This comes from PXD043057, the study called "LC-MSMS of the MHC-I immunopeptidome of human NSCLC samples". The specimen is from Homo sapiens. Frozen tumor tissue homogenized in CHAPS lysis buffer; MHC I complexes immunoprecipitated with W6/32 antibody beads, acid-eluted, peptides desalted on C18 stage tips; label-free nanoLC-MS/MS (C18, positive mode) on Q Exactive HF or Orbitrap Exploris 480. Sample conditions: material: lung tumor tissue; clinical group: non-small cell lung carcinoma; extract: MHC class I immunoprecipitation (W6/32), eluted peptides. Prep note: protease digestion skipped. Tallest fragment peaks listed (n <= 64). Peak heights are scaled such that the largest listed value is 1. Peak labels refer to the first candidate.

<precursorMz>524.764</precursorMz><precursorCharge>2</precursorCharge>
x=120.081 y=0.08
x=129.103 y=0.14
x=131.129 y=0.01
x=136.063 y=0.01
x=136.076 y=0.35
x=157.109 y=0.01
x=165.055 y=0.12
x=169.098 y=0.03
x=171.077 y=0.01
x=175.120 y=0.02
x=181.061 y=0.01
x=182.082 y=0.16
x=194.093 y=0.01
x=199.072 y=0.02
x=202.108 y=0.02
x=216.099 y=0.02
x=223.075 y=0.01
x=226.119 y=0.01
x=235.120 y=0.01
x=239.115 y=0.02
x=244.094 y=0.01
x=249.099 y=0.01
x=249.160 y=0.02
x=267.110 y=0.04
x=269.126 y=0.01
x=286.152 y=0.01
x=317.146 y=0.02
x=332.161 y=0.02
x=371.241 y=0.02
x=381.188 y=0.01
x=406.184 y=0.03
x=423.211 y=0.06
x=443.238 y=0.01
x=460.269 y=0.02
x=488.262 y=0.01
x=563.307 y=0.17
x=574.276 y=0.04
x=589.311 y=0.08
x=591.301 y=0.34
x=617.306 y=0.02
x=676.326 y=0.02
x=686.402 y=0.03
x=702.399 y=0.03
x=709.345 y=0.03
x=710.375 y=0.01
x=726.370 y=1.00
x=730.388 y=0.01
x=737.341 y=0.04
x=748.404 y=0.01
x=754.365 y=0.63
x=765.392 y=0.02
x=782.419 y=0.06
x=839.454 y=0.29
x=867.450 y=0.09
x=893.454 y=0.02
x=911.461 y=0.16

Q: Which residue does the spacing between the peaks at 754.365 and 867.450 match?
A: The interval measures 113.085 and matches leucine or isoleucine (L/I), residue mass 113.084.

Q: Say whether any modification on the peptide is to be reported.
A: Nope.

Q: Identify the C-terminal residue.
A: Tyrosine, Y.

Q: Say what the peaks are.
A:
726.370 a6
754.365 b6
136.076 Y immonium
591.301 b5
839.454 a7
563.307 a5
911.461 y7
182.082 y1
867.450 b7
423.211 b3
782.419 y6
267.110 b2
574.276 b5-NH3
737.341 b6-NH3
406.184 b3-NH3
169.098 int PA
239.115 a2
332.161 int PAY
765.392 y6-NH3
893.454 y7-H2O
286.152 int ER
249.099 b2-H2O
488.262 int RPAY

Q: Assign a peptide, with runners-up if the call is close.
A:
1. HERPAYLY, probability 0.99

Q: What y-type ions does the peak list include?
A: y1, y6 and y7.

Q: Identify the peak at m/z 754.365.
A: It is b6 at m/z 754.365: the first 6 residues (HERPAY), charge 1+.

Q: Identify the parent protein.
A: Beta-glucuronidase (GUSB, P08236), residues 294 to 301.